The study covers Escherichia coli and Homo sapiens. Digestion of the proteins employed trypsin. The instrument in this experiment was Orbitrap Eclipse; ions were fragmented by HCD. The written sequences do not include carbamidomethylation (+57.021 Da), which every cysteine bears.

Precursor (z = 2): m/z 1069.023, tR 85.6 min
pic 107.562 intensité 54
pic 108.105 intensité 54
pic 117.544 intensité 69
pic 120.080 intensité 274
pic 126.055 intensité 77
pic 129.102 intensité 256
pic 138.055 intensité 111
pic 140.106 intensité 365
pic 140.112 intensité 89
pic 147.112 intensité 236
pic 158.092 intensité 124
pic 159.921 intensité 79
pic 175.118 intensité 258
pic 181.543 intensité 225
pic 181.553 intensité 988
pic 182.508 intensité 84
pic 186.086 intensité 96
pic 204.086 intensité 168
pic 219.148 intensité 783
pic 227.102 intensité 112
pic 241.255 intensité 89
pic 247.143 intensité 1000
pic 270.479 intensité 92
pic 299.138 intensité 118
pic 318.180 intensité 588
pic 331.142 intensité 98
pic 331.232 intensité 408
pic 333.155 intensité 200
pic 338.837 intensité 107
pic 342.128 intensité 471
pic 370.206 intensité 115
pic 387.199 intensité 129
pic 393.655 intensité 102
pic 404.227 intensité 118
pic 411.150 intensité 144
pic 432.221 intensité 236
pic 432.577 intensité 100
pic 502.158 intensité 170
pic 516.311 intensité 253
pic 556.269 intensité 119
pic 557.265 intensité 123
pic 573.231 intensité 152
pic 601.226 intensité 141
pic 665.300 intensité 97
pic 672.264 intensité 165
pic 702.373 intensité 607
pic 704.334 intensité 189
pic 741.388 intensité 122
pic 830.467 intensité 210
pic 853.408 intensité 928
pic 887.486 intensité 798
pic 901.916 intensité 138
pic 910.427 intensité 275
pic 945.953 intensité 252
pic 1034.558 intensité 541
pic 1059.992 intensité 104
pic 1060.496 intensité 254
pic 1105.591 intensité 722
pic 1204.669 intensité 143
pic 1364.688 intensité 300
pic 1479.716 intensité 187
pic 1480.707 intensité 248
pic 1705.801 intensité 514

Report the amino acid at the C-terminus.
Residue: lysine (K).

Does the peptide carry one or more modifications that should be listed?
Yes, it carries propionylation on K18.

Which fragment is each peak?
{"y(1)": 147.112, "y(2)": 331.232, "y(4)": 516.311, "y(6)": 702.373, "y(7)": 830.467, "y(8)": 887.486, "y(9)": 1034.558, "y(10)": 1105.591, "y(11)": 1204.669, "y(12)": 1364.688, "y(13)": 1479.716, "y(15)": 1705.801, "y(15)^2": 853.408, "y(16)^2": 910.427, "y(17)^2": 945.953, "b(2)": 247.143, "b(3)": 318.180, "b(4)": 432.221, "y(1)-H2O": 129.102, "y(16)-NH3^2": 901.916, "a(2)": 219.148, "a(4)": 404.227, "prec-NH3^2": 1060.496, "internal AN-CO": 158.092, "internal AN": 186.086, "internal PE": 227.102, "internal CVA": 331.142, "internal FAN": 333.155, "internal PED": 342.128, "internal NAK(+56.03)": 370.206, "internal PEDC": 502.158, "internal PEDCV": 601.226, "internal PEDCVA": 672.264, "imm. F": 120.080, "y(13) M+1": 1480.707}

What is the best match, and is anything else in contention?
{"VFANPEDCVAFGKGENAK(+56.03)K": 0.90}

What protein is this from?
Microsomal glutathione S-transferase 1 (MGST1, P10620, Homo sapiens), residues 43 to 61.